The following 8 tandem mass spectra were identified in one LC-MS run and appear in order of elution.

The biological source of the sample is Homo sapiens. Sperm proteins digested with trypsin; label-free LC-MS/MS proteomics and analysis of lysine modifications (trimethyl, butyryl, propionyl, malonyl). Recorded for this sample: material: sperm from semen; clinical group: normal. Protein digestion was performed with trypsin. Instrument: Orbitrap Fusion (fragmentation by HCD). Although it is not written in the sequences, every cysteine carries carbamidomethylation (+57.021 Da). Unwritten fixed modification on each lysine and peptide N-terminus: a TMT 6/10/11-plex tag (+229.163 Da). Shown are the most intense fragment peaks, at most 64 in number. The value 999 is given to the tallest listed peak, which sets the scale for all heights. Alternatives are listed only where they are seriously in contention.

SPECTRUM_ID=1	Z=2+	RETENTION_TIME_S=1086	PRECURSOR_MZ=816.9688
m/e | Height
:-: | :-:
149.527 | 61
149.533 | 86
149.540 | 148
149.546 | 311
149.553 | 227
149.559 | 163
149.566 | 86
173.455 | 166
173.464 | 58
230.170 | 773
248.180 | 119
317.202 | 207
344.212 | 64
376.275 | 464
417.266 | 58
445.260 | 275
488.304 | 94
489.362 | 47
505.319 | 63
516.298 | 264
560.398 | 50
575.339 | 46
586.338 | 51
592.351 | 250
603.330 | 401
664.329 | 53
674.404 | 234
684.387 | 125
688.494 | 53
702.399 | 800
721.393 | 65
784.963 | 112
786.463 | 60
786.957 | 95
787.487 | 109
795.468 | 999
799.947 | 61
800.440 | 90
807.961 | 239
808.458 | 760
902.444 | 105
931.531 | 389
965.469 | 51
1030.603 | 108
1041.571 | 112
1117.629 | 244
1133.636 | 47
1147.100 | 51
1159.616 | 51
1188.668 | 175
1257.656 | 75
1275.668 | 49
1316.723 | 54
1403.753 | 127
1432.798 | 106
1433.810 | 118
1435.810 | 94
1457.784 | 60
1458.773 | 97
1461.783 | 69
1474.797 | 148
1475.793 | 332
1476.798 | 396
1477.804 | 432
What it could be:
1. SQASVIPESEK	90%
Calculated monoisotopic mass: 1631.9136 Da
Share of listed intensity explained: 54%
Measured neutral mass: 1631.923 Da
Stretches of unproven order: I6-P7
Identified fragments:
- 230.170: cleaved tag
- 317.202: b1
- 376.275: y1
- 417.266: a2
- 445.260: b2
- 488.304: a3
- 505.319: y2
- 516.298: b3
- 575.339: a4
- 592.351: y3
- 603.330: b4
- 674.404: a5
- 684.387: b5-18
- 702.399: b5
- 721.393: y4
- 800.440: y5-18
- 807.961: parent-18^2
- 808.458: parent-17^2
- 931.531: y6
- 1030.603: y7
- 1041.571: b8
- 1117.629: y8
- 1188.668: y9
- 1257.656: b10
- 1316.723: y10

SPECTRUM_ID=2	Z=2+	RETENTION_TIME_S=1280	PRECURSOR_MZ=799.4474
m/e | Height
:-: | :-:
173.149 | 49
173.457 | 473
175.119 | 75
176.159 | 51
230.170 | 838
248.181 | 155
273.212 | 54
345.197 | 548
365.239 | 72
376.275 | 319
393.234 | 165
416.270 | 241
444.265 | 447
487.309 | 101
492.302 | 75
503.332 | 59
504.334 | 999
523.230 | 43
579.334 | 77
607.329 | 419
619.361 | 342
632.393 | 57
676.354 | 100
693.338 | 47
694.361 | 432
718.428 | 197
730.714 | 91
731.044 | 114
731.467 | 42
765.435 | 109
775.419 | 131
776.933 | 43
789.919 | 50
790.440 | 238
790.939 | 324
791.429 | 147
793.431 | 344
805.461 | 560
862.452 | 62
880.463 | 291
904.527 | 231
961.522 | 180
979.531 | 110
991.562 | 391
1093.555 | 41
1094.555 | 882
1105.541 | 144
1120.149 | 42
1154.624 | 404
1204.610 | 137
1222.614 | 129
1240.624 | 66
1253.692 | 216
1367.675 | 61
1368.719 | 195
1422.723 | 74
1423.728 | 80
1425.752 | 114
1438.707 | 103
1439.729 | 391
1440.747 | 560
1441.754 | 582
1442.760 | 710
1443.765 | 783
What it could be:
1. DVYSVSVDQK	99%
Calculated monoisotopic mass: 1596.8765 Da
Share of listed intensity explained: 63%
Measured neutral mass: 1596.880 Da
Stretches of unproven order: none
Identified fragments:
- 230.170: cleaved tag
- 345.197: b1
- 376.275: y1
- 416.270: a2
- 444.265: b2
- 487.309: y2-17
- 504.334: y2
- 579.334: a3
- 607.329: b3
- 619.361: y3
- 676.354: b4-18
- 694.361: b4
- 718.428: y4
- 765.435: a5
- 775.419: b5-18
- 790.440: parent-18^2
- 790.939: parent-17^2
- 793.431: b5
- 805.461: y5
- 862.452: b6-18
- 880.463: b6
- 904.527: y6
- 961.522: b7-18
- 979.531: b7
- 991.562: y7
- 1094.555: b8
- 1154.624: y8
- 1204.610: b9-18
- 1222.614: b9
- 1253.692: y9

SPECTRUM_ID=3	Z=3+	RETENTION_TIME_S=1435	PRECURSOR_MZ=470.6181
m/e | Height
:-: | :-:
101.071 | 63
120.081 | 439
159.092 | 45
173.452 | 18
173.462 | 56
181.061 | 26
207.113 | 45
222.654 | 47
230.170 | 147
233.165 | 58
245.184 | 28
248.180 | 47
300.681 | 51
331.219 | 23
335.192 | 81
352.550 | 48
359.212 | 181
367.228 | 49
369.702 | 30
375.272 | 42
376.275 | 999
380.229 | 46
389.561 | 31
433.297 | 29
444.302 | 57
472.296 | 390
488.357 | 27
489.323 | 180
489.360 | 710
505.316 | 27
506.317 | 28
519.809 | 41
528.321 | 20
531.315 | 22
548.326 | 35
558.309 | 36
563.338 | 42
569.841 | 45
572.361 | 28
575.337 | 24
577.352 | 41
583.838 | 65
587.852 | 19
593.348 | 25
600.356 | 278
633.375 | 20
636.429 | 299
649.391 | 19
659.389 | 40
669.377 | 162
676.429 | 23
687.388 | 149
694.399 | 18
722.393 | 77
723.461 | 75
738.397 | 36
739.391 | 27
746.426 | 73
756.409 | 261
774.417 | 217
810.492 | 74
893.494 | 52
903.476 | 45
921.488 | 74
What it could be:
1. EIQSSFIK	99%
Calculated monoisotopic mass: 1408.8332 Da
Share of listed intensity explained: 75%
Measured neutral mass: 1408.832 Da
Stretches of unproven order: none
Identified fragments:
- 101.071: imm Q
- 120.081: imm F
- 230.170: cleaved tag
- 245.184: y2^2
- 331.219: a1
- 359.212: b1
- 376.275: y1
- 444.302: a2
- 472.296: b2
- 489.360: y2
- 572.361: a3
- 600.356: b3
- 636.429: y3
- 659.389: a4
- 669.377: b4-18
- 687.388: b4
- 723.461: y4
- 746.426: a5
- 756.409: b5-18
- 774.417: b5
- 810.492: y5
- 893.494: a6
- 903.476: b6-18
- 921.488: b6

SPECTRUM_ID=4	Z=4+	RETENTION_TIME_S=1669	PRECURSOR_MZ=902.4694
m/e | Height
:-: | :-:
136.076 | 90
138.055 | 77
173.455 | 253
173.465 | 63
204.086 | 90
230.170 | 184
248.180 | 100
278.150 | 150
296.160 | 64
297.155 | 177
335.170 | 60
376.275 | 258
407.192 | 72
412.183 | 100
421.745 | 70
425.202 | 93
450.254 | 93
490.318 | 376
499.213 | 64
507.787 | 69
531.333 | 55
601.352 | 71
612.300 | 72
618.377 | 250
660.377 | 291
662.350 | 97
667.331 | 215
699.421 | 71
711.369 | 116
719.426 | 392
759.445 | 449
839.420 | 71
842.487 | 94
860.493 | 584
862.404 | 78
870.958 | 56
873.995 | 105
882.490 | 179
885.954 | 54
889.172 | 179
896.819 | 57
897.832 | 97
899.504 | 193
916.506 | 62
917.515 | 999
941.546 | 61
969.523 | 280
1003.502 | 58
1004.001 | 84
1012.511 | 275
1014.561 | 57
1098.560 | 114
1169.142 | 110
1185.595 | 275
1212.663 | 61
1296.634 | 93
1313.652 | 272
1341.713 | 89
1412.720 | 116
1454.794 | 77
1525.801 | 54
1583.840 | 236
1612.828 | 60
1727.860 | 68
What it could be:
1. SLTEVTGPPTELEPAQDSLVQSESYTQNK	99%
Calculated monoisotopic mass: 3605.8354 Da
Share of listed intensity explained: 78%
Measured neutral mass: 3605.848 Da
Stretches of unproven order: S1-T3, P9-T10, P14-Q16
Identified fragments:
- 136.076: imm Y
- 230.170: cleaved tag
- 278.150: internal-PPT-18
- 296.160: internal-PPT
- 297.155: internal-PAQ
- 376.275: y1
- 412.183: internal-PAQD
- 425.202: internal-PPTE
- 490.318: y2
- 499.213: internal-PAQDS
- 531.333: b3
- 601.352: y3-17
- 612.300: internal-PAQDSL
- 618.377: y3
- 660.377: b4
- 667.331: internal-PPTELE
- 719.426: y4
- 759.445: b5
- 842.487: b6-18
- 860.493: b6
- 882.490: y5
- 899.504: b7-18
- 917.515: b7
- 969.523: y6
- 1003.502: y16-18^2
- 1004.001: y16-17^2
- 1012.511: y16^2
- 1014.561: b8
- 1098.560: y7
- 1185.595: y8
- 1212.663: b10
- 1296.634: y9-17
- 1313.652: y9
- 1341.713: b11
- 1412.720: y10
- 1454.794: b12
- 1525.801: y11
- 1583.840: b13
- 1612.828: y12
- 1727.860: y13

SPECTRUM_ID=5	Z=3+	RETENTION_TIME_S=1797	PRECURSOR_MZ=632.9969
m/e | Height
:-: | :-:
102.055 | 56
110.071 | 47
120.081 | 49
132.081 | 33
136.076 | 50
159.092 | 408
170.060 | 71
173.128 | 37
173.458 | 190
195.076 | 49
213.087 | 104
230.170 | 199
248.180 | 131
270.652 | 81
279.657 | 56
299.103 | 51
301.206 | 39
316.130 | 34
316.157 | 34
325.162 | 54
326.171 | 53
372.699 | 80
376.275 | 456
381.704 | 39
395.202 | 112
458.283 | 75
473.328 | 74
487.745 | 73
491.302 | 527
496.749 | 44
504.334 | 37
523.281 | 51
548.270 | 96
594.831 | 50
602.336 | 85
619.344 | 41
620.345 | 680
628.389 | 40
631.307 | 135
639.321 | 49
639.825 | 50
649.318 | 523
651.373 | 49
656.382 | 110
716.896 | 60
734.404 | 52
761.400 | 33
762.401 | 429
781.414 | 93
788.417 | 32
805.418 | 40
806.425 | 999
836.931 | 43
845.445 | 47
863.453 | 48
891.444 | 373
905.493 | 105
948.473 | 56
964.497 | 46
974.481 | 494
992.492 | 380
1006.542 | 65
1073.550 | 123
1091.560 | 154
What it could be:
1. ASCTLETVWEDK	99%
Calculated monoisotopic mass: 1895.9705 Da
Share of listed intensity explained: 74%
Measured neutral mass: 1895.969 Da
Stretches of unproven order: S2-C3
Identified fragments:
- 102.055: imm E
- 159.092: imm W
- 230.170: cleaved tag
- 301.206: b1
- 316.130: internal-WE
- 376.275: y1
- 395.202: y4-17^2
- 491.302: y2
- 548.270: b3
- 602.336: y3-18
- 620.345: y3
- 631.307: b4-18
- 649.318: b4
- 734.404: a5
- 762.401: b5
- 788.417: y4-18
- 806.425: y4
- 863.453: a6
- 891.444: b6
- 905.493: y5
- 964.497: a7
- 974.481: b7-18
- 992.492: b7
- 1006.542: y6
- 1073.550: b8-18
- 1091.560: b8

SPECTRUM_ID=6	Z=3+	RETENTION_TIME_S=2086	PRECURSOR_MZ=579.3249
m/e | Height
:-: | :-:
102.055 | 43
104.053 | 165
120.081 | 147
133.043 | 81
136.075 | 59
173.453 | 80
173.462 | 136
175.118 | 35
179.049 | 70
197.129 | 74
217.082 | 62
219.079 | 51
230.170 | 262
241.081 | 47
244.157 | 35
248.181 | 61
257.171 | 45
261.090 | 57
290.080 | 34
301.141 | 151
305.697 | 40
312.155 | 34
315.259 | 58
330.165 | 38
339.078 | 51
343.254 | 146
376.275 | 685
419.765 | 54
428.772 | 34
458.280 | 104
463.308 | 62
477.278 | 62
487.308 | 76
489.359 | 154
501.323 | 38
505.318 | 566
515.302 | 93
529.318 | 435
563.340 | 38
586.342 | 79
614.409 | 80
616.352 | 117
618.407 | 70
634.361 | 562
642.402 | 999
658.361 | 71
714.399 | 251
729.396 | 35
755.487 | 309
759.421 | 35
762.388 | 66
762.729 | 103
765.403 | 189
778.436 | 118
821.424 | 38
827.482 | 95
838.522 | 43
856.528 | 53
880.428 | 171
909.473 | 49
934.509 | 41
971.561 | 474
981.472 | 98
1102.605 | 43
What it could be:
1. LDAILTDMEEK	99%
Calculated monoisotopic mass: 1734.9479 Da
Share of listed intensity explained: 69%
Measured neutral mass: 1734.953 Da
Stretches of unproven order: none
Identified fragments:
- 102.055: imm E
- 104.053: imm M
- 217.082: internal-TD
- 230.170: cleaved tag
- 244.157: y2-18^2
- 261.090: internal-ME
- 312.155: internal-LTD-18
- 315.259: a1
- 330.165: internal-LTD
- 343.254: b1
- 376.275: y1
- 458.280: b2
- 487.308: y2-18
- 501.323: a3
- 505.318: y2
- 529.318: b3
- 614.409: a4
- 616.352: y3-18
- 634.361: y3
- 642.402: b4
- 755.487: b5
- 765.403: y4
- 838.522: b6-18
- 856.528: b6
- 880.428: y5
- 971.561: b7
- 981.472: y6
- 1102.605: b8
Apparently also in the isolation window: DGLAQLMCELK, 3+, precursor 579.32. Ions: y2 489.359, b3 515.302, b4 586.342, y3 618.407, b5 714.399, y4 778.436, b6 827.482, y5 909.473

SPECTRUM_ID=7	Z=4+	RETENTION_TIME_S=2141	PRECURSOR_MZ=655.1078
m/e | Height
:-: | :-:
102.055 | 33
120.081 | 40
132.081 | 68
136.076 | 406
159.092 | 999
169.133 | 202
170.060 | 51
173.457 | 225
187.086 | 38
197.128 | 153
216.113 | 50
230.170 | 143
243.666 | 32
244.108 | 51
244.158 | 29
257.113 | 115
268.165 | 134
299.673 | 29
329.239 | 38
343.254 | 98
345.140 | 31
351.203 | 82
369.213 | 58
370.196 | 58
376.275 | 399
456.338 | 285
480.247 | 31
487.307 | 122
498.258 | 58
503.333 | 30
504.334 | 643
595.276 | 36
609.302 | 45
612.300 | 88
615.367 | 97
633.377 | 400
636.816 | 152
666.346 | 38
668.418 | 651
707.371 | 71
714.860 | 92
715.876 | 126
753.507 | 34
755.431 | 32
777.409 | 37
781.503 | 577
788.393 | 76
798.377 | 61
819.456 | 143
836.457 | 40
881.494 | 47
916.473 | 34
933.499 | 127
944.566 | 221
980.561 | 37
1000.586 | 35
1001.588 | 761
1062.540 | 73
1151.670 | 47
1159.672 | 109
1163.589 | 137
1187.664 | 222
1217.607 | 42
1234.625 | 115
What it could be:
1. LLPDIYGWPVATENWEQK	99%
Calculated monoisotopic mass: 2616.3994 Da
Share of listed intensity explained: 84%
Measured neutral mass: 2616.402 Da
Stretches of unproven order: P3-D4, P9-V10
Identified fragments:
- 102.055: imm E
- 136.076: imm Y
- 159.092: imm W
- 169.133: internal-PV-28
- 197.128: internal-PV
- 216.113: internal-GW-28
- 230.170: cleaved tag
- 244.108: internal-GW
- 244.158: y2-17^2
- 268.165: internal-PVA
- 343.254: b1
- 345.140: internal-TEN
- 369.213: internal-PVAT
- 376.275: y1
- 456.338: b2
- 487.307: y2-17
- 498.258: internal-PVATE
- 504.334: y2
- 609.302: y8-17^2
- 612.300: internal-PVATEN
- 615.367: y3-18
- 633.377: y3
- 668.418: b4
- 707.371: y10-17^2
- 715.876: y10^2
- 753.507: a5
- 781.503: b5
- 819.456: y4
- 916.473: y5-17
- 933.499: y5
- 944.566: b6
- 1001.588: b7
- 1062.540: y6
- 1159.672: a8
- 1163.589: y7
- 1187.664: b8
- 1217.607: y8-17
- 1234.625: y8

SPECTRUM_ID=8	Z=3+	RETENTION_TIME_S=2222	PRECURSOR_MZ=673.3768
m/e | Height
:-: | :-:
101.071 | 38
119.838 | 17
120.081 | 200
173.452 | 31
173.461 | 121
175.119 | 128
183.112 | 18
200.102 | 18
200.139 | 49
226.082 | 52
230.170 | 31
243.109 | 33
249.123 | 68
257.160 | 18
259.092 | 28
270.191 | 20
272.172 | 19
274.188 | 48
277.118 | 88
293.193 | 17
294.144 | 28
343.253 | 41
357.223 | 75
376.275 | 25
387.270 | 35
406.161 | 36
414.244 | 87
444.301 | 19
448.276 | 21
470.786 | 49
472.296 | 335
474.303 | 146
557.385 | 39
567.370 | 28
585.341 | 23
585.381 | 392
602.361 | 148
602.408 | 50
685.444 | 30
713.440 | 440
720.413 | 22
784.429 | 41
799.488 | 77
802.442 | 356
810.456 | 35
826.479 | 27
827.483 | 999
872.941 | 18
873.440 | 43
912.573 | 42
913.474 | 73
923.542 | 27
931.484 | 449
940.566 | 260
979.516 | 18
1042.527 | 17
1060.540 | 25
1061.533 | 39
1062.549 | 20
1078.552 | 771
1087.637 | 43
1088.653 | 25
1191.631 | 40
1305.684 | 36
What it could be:
1. IEIQNIFEEAQSLVR	99%
Calculated monoisotopic mass: 2017.1047 Da
Share of listed intensity explained: 87%
Measured neutral mass: 2017.109 Da
Stretches of unproven order: E9-A10
Identified fragments:
- 101.071: imm Q
- 120.081: imm F
- 175.119: y1
- 200.102: internal-AQ
- 230.170: cleaved tag
- 243.109: internal-QN
- 249.123: internal-FE-28
- 257.160: y2-17
- 259.092: internal-EE
- 274.188: y2
- 277.118: internal-FE
- 343.253: b1
- 387.270: y3
- 406.161: internal-FEE
- 444.301: a2
- 472.296: b2
- 474.303: y4
- 557.385: a3
- 567.370: b3-18
- 585.341: y5-17
- 585.381: b3
- 602.361: y5
- 685.444: a4
- 713.440: b4
- 784.429: y7-18
- 799.488: a5
- 802.442: y7
- 810.456: b5-17
- 827.483: b5
- 912.573: a6
- 913.474: y8-18
- 923.542: b6-17
- 931.484: y8
- 940.566: b6
- 1060.540: y9-18
- 1061.533: y9-17
- 1078.552: y9
- 1087.637: b7
- 1191.631: y10
- 1305.684: y11